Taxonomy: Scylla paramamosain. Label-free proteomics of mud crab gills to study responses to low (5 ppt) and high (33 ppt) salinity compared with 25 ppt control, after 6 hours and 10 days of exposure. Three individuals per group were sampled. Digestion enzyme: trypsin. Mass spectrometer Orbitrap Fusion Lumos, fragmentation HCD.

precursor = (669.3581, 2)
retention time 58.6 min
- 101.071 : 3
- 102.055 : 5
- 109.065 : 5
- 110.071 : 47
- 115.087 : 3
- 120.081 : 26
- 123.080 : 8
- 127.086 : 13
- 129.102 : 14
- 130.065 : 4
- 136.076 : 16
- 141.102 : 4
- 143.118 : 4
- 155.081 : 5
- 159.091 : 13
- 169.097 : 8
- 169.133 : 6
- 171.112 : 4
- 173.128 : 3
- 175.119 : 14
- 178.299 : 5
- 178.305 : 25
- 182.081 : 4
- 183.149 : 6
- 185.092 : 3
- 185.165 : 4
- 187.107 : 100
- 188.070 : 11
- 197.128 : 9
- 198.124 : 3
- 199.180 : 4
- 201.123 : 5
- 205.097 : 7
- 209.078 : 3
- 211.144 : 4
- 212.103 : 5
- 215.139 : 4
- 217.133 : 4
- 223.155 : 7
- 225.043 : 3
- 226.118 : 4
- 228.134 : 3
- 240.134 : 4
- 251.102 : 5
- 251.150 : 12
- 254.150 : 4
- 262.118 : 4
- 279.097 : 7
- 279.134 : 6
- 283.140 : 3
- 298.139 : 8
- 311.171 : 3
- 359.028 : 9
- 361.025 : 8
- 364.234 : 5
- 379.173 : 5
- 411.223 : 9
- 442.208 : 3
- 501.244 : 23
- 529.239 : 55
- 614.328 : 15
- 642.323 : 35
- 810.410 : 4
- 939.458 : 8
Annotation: 102.055 is Imm-E, 110.071 is Imm-H, 136.076 is Imm-Y, 169.097 is y2-H2O+, 169.133 is int. VP-CO, 183.149 is int. LP-CO, 187.107 is y2+, 197.128 is int. VP, 211.144 is int. LP, 223.155 is int. LH-CO, 251.102 is a2+, 251.150 is int. LH, 279.097 is b2+, 298.139 is int. PAE, 364.234 is int. LHL, 411.223 is int. LPAE, 501.244 is a4+, 529.239 is b4+, 614.328 is a5+, 642.323 is b5+, 810.410 is b7+, 939.458 is b8+
Rank 1: DYLHLPAEIVPA
How sure: 0.98
Not ruled out: -
Molecular formula: C63H96N14O18
Calculated mass: 1336.7027 Da
Matched intensity: 59%
Backbone bonds with an ion: 6 of 11
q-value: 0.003
Precursor neutral mass: 1336.702 Da
Peptide ends: one end was not made by the enzyme